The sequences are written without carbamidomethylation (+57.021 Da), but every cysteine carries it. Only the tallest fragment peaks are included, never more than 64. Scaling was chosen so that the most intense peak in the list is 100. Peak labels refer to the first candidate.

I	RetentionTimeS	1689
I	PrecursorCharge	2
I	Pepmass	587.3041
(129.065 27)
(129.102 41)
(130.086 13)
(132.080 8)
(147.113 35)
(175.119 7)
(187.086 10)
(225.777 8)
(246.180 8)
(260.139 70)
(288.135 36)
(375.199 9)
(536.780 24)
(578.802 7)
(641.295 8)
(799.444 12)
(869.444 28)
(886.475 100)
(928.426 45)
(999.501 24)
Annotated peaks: 886.475: y8, 260.139: a2, 928.426: b8, 129.102: y1-H2O, 288.135: b2, 147.113: y1, 869.444: y8-NH3, 536.780: y9++, 130.086: y1-NH3, 799.444: y7, 246.180: y2
Suggested sequence: TWSGRPENVK - confident, 99%
Mods: none
Elemental formula: C51H80N16O16
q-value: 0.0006
Taxon: Solanum lycopersicum
Neutral mass: 1172.594 Da
Order not shown by the fragments: G4-N8

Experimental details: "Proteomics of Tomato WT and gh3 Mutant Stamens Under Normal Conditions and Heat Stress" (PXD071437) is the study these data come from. Species sampled: Solanum lycopersicum. Conditions of this sample: strain: Micro-Tom; material: stamens from 10 mm floral buds. Proteolysis was carried out with trypsin. Analysis was carried out on Q Exactive.